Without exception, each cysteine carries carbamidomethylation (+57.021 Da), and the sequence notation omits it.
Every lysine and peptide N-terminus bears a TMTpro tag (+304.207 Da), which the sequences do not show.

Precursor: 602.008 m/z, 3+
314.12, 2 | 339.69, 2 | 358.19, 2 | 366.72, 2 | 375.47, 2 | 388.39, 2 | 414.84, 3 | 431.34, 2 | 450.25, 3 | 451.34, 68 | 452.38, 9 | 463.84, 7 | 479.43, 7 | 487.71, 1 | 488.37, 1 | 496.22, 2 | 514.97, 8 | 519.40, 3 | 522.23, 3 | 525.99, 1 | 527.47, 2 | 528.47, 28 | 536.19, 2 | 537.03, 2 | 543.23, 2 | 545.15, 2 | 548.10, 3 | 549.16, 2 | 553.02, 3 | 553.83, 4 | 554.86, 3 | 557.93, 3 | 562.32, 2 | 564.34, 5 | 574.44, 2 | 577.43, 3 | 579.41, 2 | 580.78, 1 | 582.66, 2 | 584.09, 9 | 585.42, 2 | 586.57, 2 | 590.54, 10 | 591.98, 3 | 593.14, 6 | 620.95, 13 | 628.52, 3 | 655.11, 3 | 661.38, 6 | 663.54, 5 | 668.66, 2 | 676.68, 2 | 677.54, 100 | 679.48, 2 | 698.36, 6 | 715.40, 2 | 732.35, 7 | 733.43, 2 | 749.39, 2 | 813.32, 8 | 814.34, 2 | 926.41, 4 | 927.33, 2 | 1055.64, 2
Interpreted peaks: 414.84 b5-H3PO4²⁺, 451.34 y1, 452.38 y1 M+1, 463.84 b5²⁺, 479.43 b6-H3PO4²⁺, 514.97 b7-H3PO4²⁺, 528.47 b6²⁺, 553.83 y7²⁺, 564.34 y2, 620.95 b8²⁺, 628.52 b9-H3PO4²⁺, 661.38 y3-NH3, 677.54 b9²⁺, 698.36 b3, 715.40 b4-H3PO4, 749.39 y4, 813.32 b4, 814.34 b4 M+1, 926.41 b5, 927.33 b5 M+1
Peptide call: S[+79.9663]LLDLEANIK
Chance of being right: 99%
Modified residues: phosphorylation on S1; Share of listed intensity explained: 70%; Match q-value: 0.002; From protein: 2-Hydroxyacid oxidase 2 (Hao2, Q9NYQ2); Residues: 171-180; Taxon: Mus musculus; Precursor neutral mass: 1803.002 Da; Stretches of unproven order: S1-L3, A7-N8

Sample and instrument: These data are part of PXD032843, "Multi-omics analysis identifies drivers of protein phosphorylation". The sample material stems from Mus musculus. Conditions of this sample: strain: Collaborative Cross strains (mixed in multiplex); material: kidney; treatment: fasted 6 hours; extract: Fe-NTA phosphopeptide enrichment; multiplexed samples: male and female mice of 58 Collaborative Cross strains plus pooled reference. The proteins had been digested by trypsin. Fragment ions were generated by CID. The fragment scans are low resolution (about ±0.5 m/z).